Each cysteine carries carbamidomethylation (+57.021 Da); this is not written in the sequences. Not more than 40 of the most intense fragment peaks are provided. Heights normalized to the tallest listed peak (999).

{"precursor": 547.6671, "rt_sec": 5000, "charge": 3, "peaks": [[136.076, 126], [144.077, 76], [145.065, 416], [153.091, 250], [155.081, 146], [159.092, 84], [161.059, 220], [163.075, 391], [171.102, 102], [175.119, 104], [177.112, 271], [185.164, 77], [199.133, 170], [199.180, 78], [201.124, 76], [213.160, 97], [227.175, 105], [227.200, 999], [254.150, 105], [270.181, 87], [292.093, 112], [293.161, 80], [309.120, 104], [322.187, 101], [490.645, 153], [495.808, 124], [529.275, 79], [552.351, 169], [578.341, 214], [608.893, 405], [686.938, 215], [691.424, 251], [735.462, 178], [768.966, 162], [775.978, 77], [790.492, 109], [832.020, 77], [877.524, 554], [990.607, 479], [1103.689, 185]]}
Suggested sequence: NGPGVLLLSVLQKFR (prob. 99%)
Modified residues: none
Formula: C76H129N21O19
Cleavages seen: 11 of 14
Observed mass: 1639.979 Da
Fragment annotation:
175.12: y1
322.19: y2
578.34: y4
691.42: y5
790.49: y6
877.52: y7
990.61: y8
495.81: y8++
1103.69: y9
552.35: y9++
608.89: y10++
686.94: y12++
735.46: y13++
490.65: y13+++
309.12: b4-NH3
144.08: a2
155.08: int GP
185.16: int VL-CO
199.18: int LL-CO
201.12: int LS
213.16: int VL
227.18: int LL
254.15: int PGV
270.18: int GVL

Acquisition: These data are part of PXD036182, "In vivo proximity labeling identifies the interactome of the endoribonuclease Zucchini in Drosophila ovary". The sample is from Drosophila melanogaster. Recorded for this sample: material: ovary; genotype: transgenic Zucchini-TurboID; treatment: bait: Zucchini-TurboID; extract: streptavidin-enriched biotinylated peptides. The digestion used trypsin. Data were collected with HCD fragmentation on Orbitrap Eclipse.